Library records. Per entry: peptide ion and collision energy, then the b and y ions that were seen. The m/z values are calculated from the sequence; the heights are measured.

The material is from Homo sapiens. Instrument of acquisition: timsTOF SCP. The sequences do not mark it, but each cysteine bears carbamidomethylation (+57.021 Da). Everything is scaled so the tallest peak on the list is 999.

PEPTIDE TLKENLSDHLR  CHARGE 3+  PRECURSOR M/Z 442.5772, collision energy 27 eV
288.2030 411 y2
425.2619 999 y3
472.2766 224 b4
540.2889 294 y4
556.2964 294 y9^2
576.3064 401 b10^2
586.3195 844 b5
627.3209 363 y5
740.4050 208 y6
854.4479 299 y7
983.4905 107 y8

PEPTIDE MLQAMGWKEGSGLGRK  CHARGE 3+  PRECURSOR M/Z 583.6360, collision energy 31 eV
245.1318 296 b2
309.1901 203 y6^2
360.2354 450 y3
373.1904 467 b3
402.2221 461 y8^2
444.2275 401 b4
466.2696 401 y9^2
530.3409 390 y5
559.3093 615 y10^2
575.2680 423 b5
587.8200 812 y11^2
617.3729 252 y6
632.2895 291 b6
653.3403 362 y12^2
674.3944 527 y7
688.8588 461 y13^2
695.3363 999 b13^2
752.8881 456 y14^2
803.4370 505 y8
809.4301 351 y15^2
818.3688 302 b7
931.5320 187 y9
1174.6327 55 y11

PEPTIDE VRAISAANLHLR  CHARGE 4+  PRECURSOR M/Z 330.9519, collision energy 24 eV
288.2030 541 y2
327.2139 999 b3
425.2619 437 y3
538.3460 728 y4
652.3889 458 y5

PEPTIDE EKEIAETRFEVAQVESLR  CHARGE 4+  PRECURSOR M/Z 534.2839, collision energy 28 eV
288.2030 404 y2
302.1767 678 y5^2
375.2350 540 y3
387.1874 500 b3
500.2715 171 b4
504.2776 581 y4
603.3461 999 y5
617.3091 575 b10^2
667.3647 335 y11^2
700.3512 178 b6
702.3619 917 b12^2
731.4046 506 y6
766.3912 322 b13^2
880.4467 267 b15^2

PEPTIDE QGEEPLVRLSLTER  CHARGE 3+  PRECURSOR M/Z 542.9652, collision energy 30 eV
304.1616 381 y2
315.1299 167 b3
405.2092 243 y3
437.7589 287 y7^2
487.2931 179 y8^2
518.2933 322 y4
541.2253 123 b5
543.8351 188 y9^2
592.3615 999 y10^2
605.3253 103 y5
654.3093 120 b6
656.8828 188 y11^2
662.3670 234 b12^2
718.4094 220 y6
721.4041 199 y12^2
726.8883 246 b13^2
749.9149 234 y13^2
874.5105 85 y7

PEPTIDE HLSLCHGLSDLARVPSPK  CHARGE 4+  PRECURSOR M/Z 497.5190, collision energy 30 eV
244.1656 591 y2
251.1503 428 b2
331.1976 285 y3
338.1823 438 b3
374.6816 846 b6^2
403.1923 887 b7^2
428.2504 785 y4
434.2742 744 y8^2
451.2664 948 b4
459.7343 571 b8^2
503.2504 673 b9^2
527.3188 459 y5
560.7639 601 b10^2
611.2970 112 b5
620.3564 999 y12^2
652.8244 479 b12^2
683.4199 612 y6
768.9012 805 y14^2
867.5411 469 y8